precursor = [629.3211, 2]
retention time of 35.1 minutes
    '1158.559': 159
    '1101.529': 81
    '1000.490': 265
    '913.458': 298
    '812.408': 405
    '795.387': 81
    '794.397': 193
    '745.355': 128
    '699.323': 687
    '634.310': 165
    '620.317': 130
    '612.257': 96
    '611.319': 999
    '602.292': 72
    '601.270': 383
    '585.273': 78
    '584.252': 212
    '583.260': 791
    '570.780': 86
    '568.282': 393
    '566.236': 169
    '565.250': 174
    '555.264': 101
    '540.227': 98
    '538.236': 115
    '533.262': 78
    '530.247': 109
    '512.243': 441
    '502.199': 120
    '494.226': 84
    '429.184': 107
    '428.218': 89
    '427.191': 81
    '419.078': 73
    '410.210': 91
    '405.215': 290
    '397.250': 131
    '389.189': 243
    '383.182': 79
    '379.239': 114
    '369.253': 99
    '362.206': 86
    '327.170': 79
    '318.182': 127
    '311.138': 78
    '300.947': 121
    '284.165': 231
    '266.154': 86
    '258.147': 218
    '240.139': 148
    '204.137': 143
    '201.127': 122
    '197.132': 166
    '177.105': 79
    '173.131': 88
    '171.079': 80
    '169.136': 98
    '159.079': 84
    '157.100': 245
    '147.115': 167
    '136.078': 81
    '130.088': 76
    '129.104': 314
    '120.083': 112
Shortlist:
- VGTSTIMYSNGK, probability 0.99
PTMs: none
Precursor mass error: +16.3 ppm
Taxon: Brochothrix thermosphacta
Residues the ladder does not order: none
Interpreted peaks:
y1: 147.115
y2: 204.137
y3: 318.182
y4: 405.215
y5: 568.282
y6: 699.323
y7: 812.408
y8: 913.458
y9: 1000.490
y10: 1101.529
y11: 1158.559
b2: 157.100
b3: 258.147
y1-17: 130.088
y7-18: 794.397
y7-17: 795.387
y11-18^2: 570.780
b3-18: 240.139
b4-18: 327.170
b5-18: 428.218
a2: 129.104
precursor-18^2: 620.317
int GT: 159.079
Imm-Y: 136.078

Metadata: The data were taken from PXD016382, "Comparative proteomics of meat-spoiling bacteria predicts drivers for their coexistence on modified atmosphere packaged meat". Experimental condition: material: bacterial cells; medium: meat simulation medium; time: exponential growth phase. Digestion was done with trypsin. Instrument and fragmentation method: Q Exactive HF-X, HCD.